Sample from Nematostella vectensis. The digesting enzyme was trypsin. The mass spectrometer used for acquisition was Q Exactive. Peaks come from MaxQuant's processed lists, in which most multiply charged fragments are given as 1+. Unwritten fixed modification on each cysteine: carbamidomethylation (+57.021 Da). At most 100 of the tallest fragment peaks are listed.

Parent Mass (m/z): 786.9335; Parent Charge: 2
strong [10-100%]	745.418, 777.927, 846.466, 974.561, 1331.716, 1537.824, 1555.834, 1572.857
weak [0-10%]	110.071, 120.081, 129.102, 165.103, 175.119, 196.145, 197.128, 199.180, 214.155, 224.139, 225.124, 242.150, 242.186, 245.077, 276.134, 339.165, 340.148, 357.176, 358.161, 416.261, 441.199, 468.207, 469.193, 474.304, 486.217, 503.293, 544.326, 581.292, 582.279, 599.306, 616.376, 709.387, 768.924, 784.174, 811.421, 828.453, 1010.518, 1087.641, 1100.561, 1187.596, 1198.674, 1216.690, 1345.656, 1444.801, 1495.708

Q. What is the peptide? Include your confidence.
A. QLDELKTELSQLR
Confidence in the match: very strong, 99%
Other possibilities: n/a

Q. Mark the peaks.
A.
| m/z | ion |
|---|---|
| 175.12 | y1 |
| 214.16 | a2 |
| 224.14 | b2-H2O |
| 225.12 | b2-NH3 |
| 242.15 | b2 |
| 242.19 | internal LK |
| 245.08 | internal DE |
| 339.17 | b3-H2O |
| 340.15 | b3-NH3 |
| 357.18 | b3 |
| 358.16 | internal LDE |
| 416.26 | y3 |
| 468.21 | b4-H2O |
| 469.19 | b4-NH3 |
| 486.22 | b4 |
| 503.29 | y4 |
| 544.33 | y9++ |
| 581.29 | b5-H2O |
| 582.28 | b5-NH3 |
| 599.31 | b5 |
| 616.38 | y5 |
| 709.39 | b6-H2O |
| 745.42 | y6 |
| 777.93 | precursor-H2O++ |
| 811.42 | b7-NH3 |
| 828.45 | b7 |
| 846.47 | y7 |
| 974.56 | y8 |
| 1087.64 | y9 |
| 1198.67 | y10-H2O |
| 1216.69 | y10 |
| 1331.72 | y11 |
| 1444.80 | y12 |
| 1572.86 | precursor |

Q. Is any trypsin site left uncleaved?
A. 1: after K6.

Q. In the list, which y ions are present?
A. y1, y3, y4, y5, y6, y7, y8, y9, y10, y11 and y12.